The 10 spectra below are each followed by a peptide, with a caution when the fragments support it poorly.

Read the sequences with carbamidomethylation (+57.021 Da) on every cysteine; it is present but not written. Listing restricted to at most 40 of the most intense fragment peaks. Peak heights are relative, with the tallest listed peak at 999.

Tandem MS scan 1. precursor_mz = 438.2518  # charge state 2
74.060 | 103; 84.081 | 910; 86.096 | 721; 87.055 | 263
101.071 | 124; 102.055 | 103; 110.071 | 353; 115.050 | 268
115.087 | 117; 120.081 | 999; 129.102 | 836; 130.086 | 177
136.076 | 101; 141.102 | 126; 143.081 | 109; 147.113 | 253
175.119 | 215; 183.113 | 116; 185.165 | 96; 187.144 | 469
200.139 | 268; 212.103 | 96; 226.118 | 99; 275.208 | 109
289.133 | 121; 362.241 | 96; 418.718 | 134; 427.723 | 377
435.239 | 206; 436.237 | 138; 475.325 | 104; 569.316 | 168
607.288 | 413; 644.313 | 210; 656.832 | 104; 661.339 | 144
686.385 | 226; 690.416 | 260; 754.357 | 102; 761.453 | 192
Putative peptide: (+42.01)-AASQLSKK picked at isotope +1
Chance of being right: 0.90
PTMs: acetylation on the N-terminus
Matched intensity: 38%
Explained peaks: immonium K-NH3 84.081 | immonium L/I 86.096 | immonium Q 101.071 | y1-H2O 129.102 | y1-NH3 130.086 | y1 147.113 | y2 275.208 | y3 362.241 | y4 475.325 | y6 690.416 | y7 761.453

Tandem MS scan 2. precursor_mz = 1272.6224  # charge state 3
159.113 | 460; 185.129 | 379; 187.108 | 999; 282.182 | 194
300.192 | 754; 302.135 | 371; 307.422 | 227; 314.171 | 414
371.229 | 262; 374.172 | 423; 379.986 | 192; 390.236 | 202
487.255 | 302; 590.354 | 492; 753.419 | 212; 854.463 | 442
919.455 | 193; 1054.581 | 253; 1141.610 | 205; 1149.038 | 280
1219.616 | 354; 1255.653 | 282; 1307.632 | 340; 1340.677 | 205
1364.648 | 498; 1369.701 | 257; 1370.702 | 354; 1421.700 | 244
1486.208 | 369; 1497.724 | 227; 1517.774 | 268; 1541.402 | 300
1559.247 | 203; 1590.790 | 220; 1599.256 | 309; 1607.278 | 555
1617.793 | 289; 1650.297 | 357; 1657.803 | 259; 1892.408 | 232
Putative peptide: no reliable match

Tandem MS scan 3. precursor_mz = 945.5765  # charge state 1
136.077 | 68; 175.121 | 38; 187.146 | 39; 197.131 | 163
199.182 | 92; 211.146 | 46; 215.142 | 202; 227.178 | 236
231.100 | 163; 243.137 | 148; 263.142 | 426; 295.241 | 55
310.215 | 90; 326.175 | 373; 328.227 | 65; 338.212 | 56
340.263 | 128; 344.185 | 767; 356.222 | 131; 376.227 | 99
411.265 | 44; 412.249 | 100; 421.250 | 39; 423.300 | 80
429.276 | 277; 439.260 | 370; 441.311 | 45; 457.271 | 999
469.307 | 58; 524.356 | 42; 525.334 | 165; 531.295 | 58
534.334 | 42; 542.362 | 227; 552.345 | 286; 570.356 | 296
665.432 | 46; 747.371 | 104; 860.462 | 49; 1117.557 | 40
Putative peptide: (+42.01)-SITILIMI
Chance of being right: 0.99
PTMs: acetylation on the N-terminus
Precursor mass error: +8.0 ppm
Matched intensity: 71%
Explained peaks: internal-IL-CO 199.182 | a2 215.142 | internal-IL 227.178 | b2 243.137 | y2 263.142 | internal-ITI-H2O 310.215 | internal-ITI 328.227 | internal-ILI 340.263 | b3 344.185 | y3 376.227 | a4 429.276 | b4-H2O 439.260 | internal-ITIL 441.311 | b4 457.271 | a5 542.362 | b5-H2O 552.345 | b5 570.356 | b6-H2O 665.432

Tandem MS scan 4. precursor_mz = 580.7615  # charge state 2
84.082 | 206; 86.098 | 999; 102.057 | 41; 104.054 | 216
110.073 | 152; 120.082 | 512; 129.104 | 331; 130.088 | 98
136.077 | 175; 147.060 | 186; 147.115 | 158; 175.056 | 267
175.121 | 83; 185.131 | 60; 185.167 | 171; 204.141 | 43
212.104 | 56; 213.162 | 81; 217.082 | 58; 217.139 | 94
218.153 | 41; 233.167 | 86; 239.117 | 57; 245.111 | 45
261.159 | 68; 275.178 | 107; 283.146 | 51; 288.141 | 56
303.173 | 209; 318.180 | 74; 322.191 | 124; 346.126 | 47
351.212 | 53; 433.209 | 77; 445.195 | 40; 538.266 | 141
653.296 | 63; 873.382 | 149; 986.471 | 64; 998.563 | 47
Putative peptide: (+42.01)-MLGYDSEFR picked at isotope +1
Chance of being right: 0.99
PTMs: acetylation on the N-terminus
Matched intensity: 47%
Explained peaks: immonium L/I 86.098 | immonium E 102.057 | immonium M 104.054 | immonium F 120.082 | immonium Y 136.077 | y1 175.121 | internal-SE 217.082 | y2 322.191 | y4 538.266 | y5 653.296 | y7 873.382 | y8 986.471

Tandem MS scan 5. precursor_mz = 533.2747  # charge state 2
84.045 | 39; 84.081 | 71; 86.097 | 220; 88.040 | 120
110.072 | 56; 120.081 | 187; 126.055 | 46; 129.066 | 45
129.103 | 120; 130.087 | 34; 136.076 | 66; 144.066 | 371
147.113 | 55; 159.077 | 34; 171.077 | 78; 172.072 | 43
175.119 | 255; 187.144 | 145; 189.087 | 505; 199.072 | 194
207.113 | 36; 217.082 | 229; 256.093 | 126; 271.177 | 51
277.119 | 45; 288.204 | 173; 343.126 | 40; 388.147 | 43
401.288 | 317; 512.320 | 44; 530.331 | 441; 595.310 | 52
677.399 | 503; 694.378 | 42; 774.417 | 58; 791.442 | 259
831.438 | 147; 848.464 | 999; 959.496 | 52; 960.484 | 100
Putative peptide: N(+0.98)TGNFEIIR picked at isotope +1
Chance of being right: 0.99
PTMs: deamidation on N1
Matched intensity: 78%
Explained peaks: immonium E-H2O 84.045 | immonium L/I 86.097 | a1 88.040 | immonium F 120.081 | internal-TG 159.077 | internal-GN 172.072 | y1 175.119 | a2 189.087 | b2-H2O 199.072 | b2 217.082 | b3-H2O 256.093 | y2-NH3 271.177 | internal-FE 277.119 | y2 288.204 | b4 388.147 | y3 401.288 | y4-H2O 512.320 | y4 530.331 | y5 677.399 | y6-NH3 774.417 | y6 791.442 | y7-NH3 831.438 | y7 848.464

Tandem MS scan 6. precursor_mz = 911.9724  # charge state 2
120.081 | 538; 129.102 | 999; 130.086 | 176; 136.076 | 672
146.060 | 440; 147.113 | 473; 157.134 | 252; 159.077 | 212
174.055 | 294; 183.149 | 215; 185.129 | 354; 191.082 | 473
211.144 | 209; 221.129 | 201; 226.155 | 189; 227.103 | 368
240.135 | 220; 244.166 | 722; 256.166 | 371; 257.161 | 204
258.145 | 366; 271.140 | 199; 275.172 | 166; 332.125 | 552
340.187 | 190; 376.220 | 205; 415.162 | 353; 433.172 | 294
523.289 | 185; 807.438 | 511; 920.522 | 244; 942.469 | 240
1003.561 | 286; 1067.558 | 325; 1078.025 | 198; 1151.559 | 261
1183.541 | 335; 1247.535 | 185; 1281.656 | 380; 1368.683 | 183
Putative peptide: AIAAGADSVM(+15.99)IGNLFAGTK
Chance of being right: 0.99
PTMs: oxidation on M10
Precursor mass error: +0.4 ppm
Matched intensity: 40%
Explained peaks: immonium F 120.081 | y1-H2O 129.102 | y1-NH3 130.086 | y1 147.113 | a2 157.134 | b2 185.129 | b3 256.166 | internal-AAGA 271.140 | y4 376.220 | y5 523.289 | y8 807.438 | y9 920.522 | y10-CH4SO 1003.561 | y10 1067.558 | y13 1368.683

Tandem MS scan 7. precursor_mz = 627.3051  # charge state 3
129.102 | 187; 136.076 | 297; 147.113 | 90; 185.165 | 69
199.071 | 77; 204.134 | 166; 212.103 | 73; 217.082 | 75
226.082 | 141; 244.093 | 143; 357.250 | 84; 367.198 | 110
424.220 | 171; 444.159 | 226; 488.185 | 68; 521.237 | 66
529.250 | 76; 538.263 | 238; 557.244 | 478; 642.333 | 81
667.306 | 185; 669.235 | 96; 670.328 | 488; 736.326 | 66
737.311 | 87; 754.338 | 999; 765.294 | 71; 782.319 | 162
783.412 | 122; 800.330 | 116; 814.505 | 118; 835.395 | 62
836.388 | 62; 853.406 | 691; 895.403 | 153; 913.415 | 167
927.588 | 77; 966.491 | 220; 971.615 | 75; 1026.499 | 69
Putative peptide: no reliable match

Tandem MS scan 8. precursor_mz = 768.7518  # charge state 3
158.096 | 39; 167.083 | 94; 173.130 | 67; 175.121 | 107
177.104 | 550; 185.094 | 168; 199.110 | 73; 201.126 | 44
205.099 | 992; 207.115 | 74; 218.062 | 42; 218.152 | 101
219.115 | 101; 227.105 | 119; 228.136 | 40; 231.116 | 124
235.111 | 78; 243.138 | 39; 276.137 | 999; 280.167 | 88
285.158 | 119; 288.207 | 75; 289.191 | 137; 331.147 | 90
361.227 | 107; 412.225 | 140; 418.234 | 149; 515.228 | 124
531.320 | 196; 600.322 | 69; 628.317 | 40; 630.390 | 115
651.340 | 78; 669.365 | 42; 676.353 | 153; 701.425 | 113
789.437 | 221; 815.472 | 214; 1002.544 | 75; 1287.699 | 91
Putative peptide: no confident match

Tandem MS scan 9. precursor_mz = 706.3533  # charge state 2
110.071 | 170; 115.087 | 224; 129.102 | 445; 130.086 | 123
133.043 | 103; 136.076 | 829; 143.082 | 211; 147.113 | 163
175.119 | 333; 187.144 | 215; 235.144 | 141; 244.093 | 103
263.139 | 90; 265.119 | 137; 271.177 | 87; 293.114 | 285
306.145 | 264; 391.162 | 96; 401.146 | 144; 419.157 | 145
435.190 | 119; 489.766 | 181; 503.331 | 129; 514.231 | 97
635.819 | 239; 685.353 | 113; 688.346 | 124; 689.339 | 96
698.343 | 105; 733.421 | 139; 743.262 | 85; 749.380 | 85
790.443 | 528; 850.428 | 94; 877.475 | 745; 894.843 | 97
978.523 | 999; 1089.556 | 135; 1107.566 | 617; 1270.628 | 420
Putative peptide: (+42.01)-VYETSGTESLRK
Chance of being right: 0.90
PTMs: acetylation on the N-terminus
Precursor mass error: -5.0 ppm
Matched intensity: 65%
Explained peaks: y1-H2O 129.102 | y1-NH3 130.086 | immonium Y 136.076 | y1 147.113 | internal-YE-CO 265.119 | internal-YE 293.114 | y9²⁺ 489.766 | y4 503.331 | y11²⁺ 635.819 | y6 733.421 | y7 790.443 | y8 877.475 | y9 978.523 | y10-H2O 1089.556 | y10 1107.566 | y11 1270.628

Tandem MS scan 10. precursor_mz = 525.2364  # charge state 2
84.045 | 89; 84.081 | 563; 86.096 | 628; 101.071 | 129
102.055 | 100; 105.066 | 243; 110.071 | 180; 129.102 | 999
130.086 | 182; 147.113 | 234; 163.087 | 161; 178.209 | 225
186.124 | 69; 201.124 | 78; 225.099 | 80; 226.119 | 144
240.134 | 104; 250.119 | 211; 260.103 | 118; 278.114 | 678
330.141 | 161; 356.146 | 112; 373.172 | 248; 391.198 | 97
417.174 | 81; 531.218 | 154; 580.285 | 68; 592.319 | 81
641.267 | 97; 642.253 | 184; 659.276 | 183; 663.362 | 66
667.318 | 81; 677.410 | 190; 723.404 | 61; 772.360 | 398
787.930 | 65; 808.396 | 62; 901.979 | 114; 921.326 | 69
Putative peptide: not identified

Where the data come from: Sample: Borreliella burgdorferi. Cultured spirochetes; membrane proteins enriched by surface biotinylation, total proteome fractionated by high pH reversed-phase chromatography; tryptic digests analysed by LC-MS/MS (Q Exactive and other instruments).